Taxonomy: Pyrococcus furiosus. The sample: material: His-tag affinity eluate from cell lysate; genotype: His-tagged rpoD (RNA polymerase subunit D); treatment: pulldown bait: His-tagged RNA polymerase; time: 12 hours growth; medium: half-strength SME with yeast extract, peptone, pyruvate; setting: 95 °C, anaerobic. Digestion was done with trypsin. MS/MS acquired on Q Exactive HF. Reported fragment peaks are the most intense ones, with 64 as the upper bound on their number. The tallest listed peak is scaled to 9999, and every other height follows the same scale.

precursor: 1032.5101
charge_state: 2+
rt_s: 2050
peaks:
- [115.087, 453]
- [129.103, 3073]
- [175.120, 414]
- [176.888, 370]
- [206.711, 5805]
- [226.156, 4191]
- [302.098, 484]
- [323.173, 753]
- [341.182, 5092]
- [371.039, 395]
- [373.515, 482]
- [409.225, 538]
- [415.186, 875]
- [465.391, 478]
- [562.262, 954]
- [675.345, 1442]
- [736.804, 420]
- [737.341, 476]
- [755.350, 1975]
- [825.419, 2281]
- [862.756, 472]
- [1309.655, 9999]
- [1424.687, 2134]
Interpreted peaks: y1 = 175.120 | int PK = 226.156 | int GED = 302.098 | int DPK = 341.182 | b4 = 415.186 | y5 = 562.262 | y6 = 675.345 | b7-H2O = 737.341 | b7 = 755.350 | y15^2+ = 825.419 | y12 = 1309.655 | y13 = 1424.687
Peptide matches: {"LGEDPKDPGGYFIINGSER": "good"}
Molecular formula: C91H138N24O31
Theoretical neutral mass: 2062.9960 Da
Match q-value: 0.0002
Neutral mass: 2063.006 Da